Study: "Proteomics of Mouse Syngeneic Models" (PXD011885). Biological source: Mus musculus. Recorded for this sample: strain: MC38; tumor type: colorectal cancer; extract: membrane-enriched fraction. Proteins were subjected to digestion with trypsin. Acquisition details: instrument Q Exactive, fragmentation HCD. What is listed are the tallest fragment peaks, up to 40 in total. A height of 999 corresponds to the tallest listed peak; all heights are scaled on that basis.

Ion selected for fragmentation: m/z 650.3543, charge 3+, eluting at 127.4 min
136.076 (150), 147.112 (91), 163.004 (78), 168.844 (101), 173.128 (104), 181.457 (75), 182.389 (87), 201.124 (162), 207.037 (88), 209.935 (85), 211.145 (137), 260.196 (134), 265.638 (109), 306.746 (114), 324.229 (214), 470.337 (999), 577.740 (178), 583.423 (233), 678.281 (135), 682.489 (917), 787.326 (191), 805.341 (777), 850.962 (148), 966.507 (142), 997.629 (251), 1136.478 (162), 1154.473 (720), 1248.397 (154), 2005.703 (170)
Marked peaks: 147.112 = y1 | 260.196 = y2 | 470.337 = y4 | 583.423 = y5 | 682.489 = y6 | 997.629 = y9 | 805.341 = b6 | 1154.473 = b9 | 577.740 = b9^2 | 787.326 = b6-H2O | 1136.478 = b9-H2O | 211.145 = int. IP | 324.229 = int. IPL
Hits:
  EDRFQEFSDIVIPLIK - secure, 99%
Modifications: none | Formula: C90H141N21O27 | Calculated monoisotopic mass: 1948.0306 Da | Precursor mass error: +5.4 ppm | Explained intensity: 72% | Bonds covered: 8 of 15 | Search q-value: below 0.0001 | From protein: Proteasome adapter and scaffold protein ECM29 (Ecpas, Q6PDI5) | Position in protein: 1643-1658